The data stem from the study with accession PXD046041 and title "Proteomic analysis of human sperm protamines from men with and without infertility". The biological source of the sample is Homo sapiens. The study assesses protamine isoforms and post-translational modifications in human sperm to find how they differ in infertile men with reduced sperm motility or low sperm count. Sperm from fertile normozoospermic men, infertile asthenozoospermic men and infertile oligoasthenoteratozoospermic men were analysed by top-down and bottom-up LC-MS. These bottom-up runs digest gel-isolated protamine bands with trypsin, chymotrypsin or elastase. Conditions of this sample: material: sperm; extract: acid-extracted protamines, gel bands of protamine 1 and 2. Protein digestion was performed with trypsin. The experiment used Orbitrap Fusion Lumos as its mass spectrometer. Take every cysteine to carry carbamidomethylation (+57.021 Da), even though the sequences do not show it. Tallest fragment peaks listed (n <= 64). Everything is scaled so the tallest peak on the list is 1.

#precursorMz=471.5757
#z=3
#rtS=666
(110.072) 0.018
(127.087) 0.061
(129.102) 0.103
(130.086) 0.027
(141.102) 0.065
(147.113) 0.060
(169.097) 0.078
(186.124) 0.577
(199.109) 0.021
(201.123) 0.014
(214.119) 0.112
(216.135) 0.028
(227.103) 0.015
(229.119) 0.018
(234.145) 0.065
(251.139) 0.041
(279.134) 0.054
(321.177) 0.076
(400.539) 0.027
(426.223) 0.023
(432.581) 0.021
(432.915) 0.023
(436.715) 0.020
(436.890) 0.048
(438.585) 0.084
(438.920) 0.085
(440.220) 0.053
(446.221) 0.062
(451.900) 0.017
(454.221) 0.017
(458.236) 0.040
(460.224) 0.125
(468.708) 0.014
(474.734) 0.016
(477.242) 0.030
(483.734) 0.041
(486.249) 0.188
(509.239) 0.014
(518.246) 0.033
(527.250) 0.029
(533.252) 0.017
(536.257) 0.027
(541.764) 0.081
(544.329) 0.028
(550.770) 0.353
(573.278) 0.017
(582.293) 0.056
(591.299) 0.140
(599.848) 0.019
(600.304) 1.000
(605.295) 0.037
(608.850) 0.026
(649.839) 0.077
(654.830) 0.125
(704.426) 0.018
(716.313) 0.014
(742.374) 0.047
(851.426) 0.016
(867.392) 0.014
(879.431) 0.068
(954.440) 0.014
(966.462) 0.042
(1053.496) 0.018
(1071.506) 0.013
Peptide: NVVEVREEHSSK
Assignment confidence: 99%
Other contenders: none close
Monoisotopic mass: 1411.7056 Da | Error: -0.2 ppm | Intensity explained: 65% | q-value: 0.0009 | Measured neutral mass: 1411.705 Da | Peptide ends: one end was not made by the enzyme | Stretches of unproven order: R6-E8
Peak annotations:
- Imm-H, 110.072
- y1-H2O, 129.102
- y1-NH3, 130.086
- y1, 147.113
- a2, 186.124
- internal VE-CO, 201.123
- b2, 214.119
- y2-H2O, 216.135
- internal VE, 229.119
- y2, 234.145
- y3, 321.177
- y10(3+), 400.539
- y7(2+), 436.715
- y4, 458.236
- y8-H2O(2+), 477.242
- y8(2+), 486.249
- y9-H2O(2+), 541.764
- y9(2+), 550.770
- y10-H2O(2+), 591.299
- y10(2+), 600.304
- y11(2+), 649.839